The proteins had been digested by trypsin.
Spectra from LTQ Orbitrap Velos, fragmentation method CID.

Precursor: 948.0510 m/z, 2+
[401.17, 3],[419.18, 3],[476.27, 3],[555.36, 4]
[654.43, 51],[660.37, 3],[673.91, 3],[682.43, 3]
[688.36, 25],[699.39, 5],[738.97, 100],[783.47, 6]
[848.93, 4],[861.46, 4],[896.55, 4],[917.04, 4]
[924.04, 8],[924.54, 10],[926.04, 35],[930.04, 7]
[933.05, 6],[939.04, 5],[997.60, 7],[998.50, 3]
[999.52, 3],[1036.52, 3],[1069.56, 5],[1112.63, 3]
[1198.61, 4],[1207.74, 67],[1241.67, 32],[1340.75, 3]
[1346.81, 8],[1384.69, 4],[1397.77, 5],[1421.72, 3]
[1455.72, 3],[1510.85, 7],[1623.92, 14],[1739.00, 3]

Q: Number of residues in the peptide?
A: It has 17 residues.

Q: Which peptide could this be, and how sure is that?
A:
1) STTEIRPITIEVGILPR (0.99)

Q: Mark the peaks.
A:
m/z 555.36: y5
m/z 654.43: y6
m/z 783.47: y7
m/z 896.55: y8
m/z 997.60: y9
m/z 1207.74: y11
m/z 682.43: y12(2+)
m/z 738.97: y13(2+)
m/z 419.18: b4
m/z 688.36: b6
m/z 1112.63: b10
m/z 1241.67: b11
m/z 1340.75: b12
m/z 1397.77: b13
m/z 699.39: b13(2+)
m/z 1510.85: b14
m/z 1623.92: b15
m/z 1346.81: y12-17
m/z 673.91: y12-17(2+)
m/z 401.17: b4-18
m/z 660.37: a6
m/z 939.04: p-18(2+)

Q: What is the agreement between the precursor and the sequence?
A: The theoretical value, m/z 948.0517, yields a relative error of -0.7 ppm.

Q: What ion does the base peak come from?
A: m/z: 738.97 | Ion: y13(2+) | Description: the last 13 residues (IRPITIEVGILPR), charge 2+

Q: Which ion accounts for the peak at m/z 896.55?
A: The peak at m/z 896.55 is the ion y8, which here means the last 8 residues (IEVGILPR), charge 1+.